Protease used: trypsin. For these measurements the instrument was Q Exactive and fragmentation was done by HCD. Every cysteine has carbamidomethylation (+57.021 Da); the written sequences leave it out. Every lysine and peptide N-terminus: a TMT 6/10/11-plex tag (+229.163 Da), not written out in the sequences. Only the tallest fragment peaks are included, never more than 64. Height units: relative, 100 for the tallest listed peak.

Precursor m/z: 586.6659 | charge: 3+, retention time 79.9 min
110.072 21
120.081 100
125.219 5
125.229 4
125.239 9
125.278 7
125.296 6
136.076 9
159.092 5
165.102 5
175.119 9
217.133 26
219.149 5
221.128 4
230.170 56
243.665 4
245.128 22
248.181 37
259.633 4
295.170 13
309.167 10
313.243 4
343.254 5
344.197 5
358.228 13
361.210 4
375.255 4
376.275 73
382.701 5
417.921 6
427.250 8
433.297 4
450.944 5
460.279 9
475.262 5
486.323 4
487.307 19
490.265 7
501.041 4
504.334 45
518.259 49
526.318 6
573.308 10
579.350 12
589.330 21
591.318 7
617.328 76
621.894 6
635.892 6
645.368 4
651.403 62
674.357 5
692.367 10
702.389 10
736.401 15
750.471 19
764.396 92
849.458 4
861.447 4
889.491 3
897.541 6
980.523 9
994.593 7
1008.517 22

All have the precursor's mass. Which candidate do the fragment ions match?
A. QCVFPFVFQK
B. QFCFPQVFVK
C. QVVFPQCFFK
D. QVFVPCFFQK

The peptide is QCVFPFVFQK (A).

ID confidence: 99%
Ion assignments: 120.081 [immonium F]; 764.396 [b4]; 617.328 [b3]; 376.275 [y1]; 651.403 [y3]; 230.170 [tag ion]; 518.259 [b2]; 504.334 [y2]; 217.133 [internal FP-28]; 1008.517 [b6]; 245.128 [internal FP]; 589.330 [a3]; 750.471 [y4]; 487.307 [y2-17]; 736.401 [a4]; 358.228 [b1]; 692.367 [y9-17(2+)]; 980.523 [a6]; 490.265 [a2]; 994.593 [y6]; 897.541 [y5]; 344.197 [internal VFP]; 861.447 [b5]; 486.323 [y2-18]